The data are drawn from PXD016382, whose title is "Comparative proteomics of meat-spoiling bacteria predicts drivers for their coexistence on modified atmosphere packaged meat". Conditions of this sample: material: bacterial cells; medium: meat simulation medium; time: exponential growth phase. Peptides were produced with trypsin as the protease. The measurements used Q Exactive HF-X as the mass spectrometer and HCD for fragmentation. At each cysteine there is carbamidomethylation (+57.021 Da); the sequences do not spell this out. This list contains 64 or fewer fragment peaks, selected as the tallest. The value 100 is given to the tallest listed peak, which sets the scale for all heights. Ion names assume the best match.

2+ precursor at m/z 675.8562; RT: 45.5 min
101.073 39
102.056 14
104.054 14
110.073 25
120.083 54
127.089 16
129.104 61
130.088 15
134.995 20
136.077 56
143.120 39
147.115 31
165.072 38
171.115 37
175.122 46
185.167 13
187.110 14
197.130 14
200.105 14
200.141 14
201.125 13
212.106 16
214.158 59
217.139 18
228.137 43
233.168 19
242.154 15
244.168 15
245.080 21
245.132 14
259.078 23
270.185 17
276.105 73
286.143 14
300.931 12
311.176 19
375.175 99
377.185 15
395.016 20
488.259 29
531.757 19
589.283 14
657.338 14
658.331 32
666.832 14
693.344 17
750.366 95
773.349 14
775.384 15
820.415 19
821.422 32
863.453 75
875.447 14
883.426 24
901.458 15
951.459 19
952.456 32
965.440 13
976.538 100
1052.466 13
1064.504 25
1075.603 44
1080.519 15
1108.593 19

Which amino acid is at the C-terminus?
R, that is, arginine.

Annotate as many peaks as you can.
175.122 -> y1 +R | 693.344 -> y6 | 750.366 -> y7 +G | 863.453 -> y8 +L | 976.538 -> y9 +L | 1075.603 -> y10 +V | 276.105 -> b2 +M(ox)Q | 375.175 -> b3 +V | 488.259 -> b4 +L | 589.283 -> y5-NH3 | 212.106 -> b2-CH4SO | 259.078 -> b2-NH3 | 311.176 -> b3-CH4SO | 101.073 -> Imm-Q | 104.054 -> Imm-M

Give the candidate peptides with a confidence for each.
#1 M(ox)QVLLGSMNVSR, firm, 99%

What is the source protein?
Putative oxidoreductase, aldo/keto reductase family protein (BTBSAS_40025, A0A2X0SAV3, Brochothrix thermosphacta), residues 264 to 275; the same sequence is also encoded elsewhere (other genes: 1).